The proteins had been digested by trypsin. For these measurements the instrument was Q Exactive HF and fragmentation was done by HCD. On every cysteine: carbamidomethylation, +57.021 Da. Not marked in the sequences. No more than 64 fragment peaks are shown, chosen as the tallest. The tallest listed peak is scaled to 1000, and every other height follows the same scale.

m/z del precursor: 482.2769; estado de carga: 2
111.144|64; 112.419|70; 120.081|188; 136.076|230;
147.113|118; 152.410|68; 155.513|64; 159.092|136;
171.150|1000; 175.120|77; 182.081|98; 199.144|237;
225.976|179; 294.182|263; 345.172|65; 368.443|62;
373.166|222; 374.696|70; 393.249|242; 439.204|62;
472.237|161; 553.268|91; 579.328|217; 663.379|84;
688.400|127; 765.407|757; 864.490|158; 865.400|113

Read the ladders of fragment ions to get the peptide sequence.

Given a precursor m/z of 482.2769 and a charge of 2+, the neutral mass equals 962.539 Da.

Reading the y ions from the C-terminus, with water plus a proton (19.018) as the start:
y1 147.113: +128.095 = K
y2 294.182: +147.069 = F
y3 393.249: +99.067 = V
y4 579.328: +186.079 = W
y5 765.407: +186.079 = W
Remaining mass between the last y ion and MH+: 198.14 = a mass that would fit V + V

From these steps alone: [198.14]WWVFK.

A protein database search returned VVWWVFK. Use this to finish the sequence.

198.14 Da is VV, whose residues add up to 198.137.
Its calculated mass is 962.538 Da, and the precursor gives 962.539.

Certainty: very strong, 99%
Ion assignments: a2 (171.150) | y5 (765.407) | y2 (294.182) | y3 (393.249) | b2 (199.144) | int(WW) (373.166) | y4 (579.328) | immonium F (120.081) | int(VWW) (472.237) | immonium W (159.092) | y1 (147.113) | y5-NH3 2+ (374.696) | int(WW-CO) (345.172)